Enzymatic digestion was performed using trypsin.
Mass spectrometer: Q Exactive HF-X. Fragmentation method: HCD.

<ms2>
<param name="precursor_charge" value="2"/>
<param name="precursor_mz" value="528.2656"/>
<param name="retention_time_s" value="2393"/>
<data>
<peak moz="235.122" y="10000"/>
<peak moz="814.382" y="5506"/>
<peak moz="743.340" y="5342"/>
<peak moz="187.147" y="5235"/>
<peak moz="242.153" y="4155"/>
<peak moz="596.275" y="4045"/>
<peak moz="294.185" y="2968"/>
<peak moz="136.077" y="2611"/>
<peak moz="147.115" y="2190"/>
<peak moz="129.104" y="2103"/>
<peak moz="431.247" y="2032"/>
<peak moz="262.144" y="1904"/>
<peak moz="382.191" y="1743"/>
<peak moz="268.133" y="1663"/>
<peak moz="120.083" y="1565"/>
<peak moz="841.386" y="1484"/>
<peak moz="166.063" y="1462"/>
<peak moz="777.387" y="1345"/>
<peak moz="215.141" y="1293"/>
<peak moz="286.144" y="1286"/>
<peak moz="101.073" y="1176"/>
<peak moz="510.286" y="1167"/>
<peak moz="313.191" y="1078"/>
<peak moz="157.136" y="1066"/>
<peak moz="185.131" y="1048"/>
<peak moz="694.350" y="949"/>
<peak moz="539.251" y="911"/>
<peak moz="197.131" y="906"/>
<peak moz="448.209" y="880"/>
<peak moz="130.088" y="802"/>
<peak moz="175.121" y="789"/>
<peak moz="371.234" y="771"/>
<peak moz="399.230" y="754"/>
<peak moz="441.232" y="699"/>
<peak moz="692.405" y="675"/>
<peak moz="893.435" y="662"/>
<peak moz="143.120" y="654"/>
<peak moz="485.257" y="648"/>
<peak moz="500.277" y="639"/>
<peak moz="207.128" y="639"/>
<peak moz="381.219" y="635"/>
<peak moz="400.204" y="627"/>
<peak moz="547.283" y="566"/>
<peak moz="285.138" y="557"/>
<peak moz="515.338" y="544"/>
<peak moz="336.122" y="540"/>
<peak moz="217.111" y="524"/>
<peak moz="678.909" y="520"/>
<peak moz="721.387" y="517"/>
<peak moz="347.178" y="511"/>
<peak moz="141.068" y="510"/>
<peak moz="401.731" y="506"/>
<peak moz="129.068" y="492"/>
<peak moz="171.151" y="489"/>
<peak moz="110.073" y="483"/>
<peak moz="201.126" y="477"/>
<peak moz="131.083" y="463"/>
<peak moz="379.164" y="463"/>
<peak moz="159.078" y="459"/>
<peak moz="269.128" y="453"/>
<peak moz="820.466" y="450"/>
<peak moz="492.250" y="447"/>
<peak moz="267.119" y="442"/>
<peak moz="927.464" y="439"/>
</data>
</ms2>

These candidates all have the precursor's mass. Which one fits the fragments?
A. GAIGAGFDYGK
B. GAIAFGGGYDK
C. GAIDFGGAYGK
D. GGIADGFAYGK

B

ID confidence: 0.90
Explained peaks:
- 101.073: a2
- 120.083: immonium F
- 129.068: b2
- 129.104: y1-H2O
- 130.088: y1-NH3
- 136.077: immonium Y
- 147.115: y1
- 242.153: b3
- 262.144: y2
- 313.191: b4
- 336.122: int GYD
- 539.251: y5
- 596.275: y6
- 743.340: y7
- 814.382: y8
- 927.464: y9